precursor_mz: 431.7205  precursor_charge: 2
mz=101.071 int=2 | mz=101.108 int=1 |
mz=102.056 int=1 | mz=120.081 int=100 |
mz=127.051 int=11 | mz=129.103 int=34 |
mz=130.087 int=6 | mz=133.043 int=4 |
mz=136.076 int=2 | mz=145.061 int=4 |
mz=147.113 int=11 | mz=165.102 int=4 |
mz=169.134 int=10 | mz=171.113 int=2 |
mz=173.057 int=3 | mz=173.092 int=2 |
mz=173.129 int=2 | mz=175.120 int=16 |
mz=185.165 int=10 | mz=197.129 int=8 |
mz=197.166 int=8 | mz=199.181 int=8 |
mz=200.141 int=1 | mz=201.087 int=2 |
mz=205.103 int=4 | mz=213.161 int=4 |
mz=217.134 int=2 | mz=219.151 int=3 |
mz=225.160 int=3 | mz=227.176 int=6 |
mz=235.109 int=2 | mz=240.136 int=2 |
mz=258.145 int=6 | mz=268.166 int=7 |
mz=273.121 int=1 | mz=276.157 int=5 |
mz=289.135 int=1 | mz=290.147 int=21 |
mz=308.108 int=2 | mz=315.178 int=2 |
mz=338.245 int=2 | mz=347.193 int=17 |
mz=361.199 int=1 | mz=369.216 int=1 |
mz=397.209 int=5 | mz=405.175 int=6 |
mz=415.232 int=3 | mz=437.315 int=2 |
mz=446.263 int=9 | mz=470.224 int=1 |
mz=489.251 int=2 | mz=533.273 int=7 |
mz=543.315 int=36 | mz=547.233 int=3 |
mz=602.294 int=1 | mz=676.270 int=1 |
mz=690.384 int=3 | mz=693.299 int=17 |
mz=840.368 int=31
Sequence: GDFPVAEK
How sure: secure, 99%
Competing matches: n/a
Chemical formula: C39H59N9O13; Calculated monoisotopic mass: 861.4232 Da; Precursor error: +3.7 ppm; Explained intensity: 59%; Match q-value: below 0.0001; Order taken from the database: G1-D2
Annotated peaks: immonium F (120.081), y5 (543.315), y1-H2O (129.103), y3 (347.193), y1 (147.113), internal PV-CO (169.134), y4 (446.263), internal PV (197.129), internal PVA (268.166), y1-NH3 (130.087), y2-H2O (258.145), internal PVAE (397.209), y2 (276.157), a2 (145.061), b2 (173.057), y6 (690.384), internal FPVA (415.232), internal AE (201.087), internal AE-CO (173.092), internal VA (171.113), immonium E (102.056), immonium K (101.108)
Probably mixed in: KILVFC(cam)KDDR (3+, m/z 431.91): y1 (175.120), y2 (290.147), y3 (405.175), y4 (533.273), y5 (693.299), y6 (840.368)

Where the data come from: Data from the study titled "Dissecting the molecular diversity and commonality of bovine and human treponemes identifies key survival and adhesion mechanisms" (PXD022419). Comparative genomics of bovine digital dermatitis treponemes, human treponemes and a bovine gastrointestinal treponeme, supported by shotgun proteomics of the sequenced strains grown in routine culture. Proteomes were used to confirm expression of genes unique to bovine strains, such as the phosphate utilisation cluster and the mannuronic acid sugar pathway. Sample details: material: cell pellet. The sample was digested using trypsin. Data were collected on Q Exactive.